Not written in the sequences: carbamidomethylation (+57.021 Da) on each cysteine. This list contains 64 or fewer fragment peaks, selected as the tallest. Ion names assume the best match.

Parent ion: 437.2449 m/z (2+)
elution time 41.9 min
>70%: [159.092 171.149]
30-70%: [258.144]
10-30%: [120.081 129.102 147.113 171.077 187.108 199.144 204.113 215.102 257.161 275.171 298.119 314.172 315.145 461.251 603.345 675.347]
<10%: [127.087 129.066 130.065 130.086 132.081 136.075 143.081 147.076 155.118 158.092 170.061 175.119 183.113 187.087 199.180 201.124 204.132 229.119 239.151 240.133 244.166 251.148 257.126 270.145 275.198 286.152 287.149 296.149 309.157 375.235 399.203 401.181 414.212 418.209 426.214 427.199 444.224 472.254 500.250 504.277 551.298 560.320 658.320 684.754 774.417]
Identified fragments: y1-H2O at 129.10 | y1-NH3 at 130.09 | y1 at 147.11 | W immonium at 159.09 | a2 at 171.15 | internal VD-CO at 187.11 | b2 at 199.14 | internal VD at 215.10 | y2-H2O at 257.16 | y2-NH3 at 258.14 | y2 at 275.17 | internal WQ-CO at 287.15 | b3 at 314.17 | internal WQ at 315.15 | internal DVW at 401.18 | internal VWQ at 414.21 | y3-NH3 at 444.22 | y3 at 461.25 | internal VDVW at 500.25 | y4 at 560.32 | y5-NH3 at 658.32 | y5 at 675.35 | y6 at 774.42
Assignment: VVDVWQK
Match confidence: confident, 99%
Calculated monoisotopic mass: 872.4756 Da
Matched intensity: 67%
Bonds covered: 6 of 6
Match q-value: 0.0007
From protein: DNA-directed RNA polymerase subunit beta' (rpoC, Q73JJ8)
Protein positions: 662-668

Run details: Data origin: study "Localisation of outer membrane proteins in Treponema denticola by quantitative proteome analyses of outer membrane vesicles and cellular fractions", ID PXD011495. Taxon: Treponema denticola ATCC 35405. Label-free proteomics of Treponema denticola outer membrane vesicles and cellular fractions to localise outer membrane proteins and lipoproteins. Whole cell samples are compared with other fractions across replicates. Sample conditions: strain: ATCC 35405. Digestion of the proteins employed trypsin. The instrument was Q Exactive.